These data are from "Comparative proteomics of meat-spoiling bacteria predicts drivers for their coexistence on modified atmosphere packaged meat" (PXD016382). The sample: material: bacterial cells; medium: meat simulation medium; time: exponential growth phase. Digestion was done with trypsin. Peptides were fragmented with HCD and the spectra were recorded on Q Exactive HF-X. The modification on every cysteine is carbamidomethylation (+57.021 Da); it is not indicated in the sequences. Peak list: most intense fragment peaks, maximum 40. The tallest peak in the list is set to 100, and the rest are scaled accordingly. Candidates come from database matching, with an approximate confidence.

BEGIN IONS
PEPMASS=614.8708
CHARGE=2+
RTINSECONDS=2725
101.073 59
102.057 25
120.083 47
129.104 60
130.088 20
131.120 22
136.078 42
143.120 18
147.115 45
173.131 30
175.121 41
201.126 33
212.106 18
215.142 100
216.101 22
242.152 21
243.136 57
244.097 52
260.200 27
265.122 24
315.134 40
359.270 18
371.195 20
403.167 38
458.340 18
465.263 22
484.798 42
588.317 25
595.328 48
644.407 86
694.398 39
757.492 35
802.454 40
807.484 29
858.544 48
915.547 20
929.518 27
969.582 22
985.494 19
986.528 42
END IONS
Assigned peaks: 101.073 -> imm. Q, 102.057 -> imm. E, 129.104 -> y1-H2O, 130.088 -> y1-NH3, 147.115 -> y1, 215.142 -> a2, 243.136 -> b2, 260.200 -> y2, 359.270 -> y3, 371.195 -> b3, 458.340 -> y4, 484.798 -> y9-H2O++, 644.407 -> y6, 757.492 -> y7, 858.544 -> y8, 969.582 -> y9-NH3
Putative IDs: {"LEQTIGEVVIK": "99%"}
PTMs: none | Formula: C55H97N13O18 | Explained intensity: 47%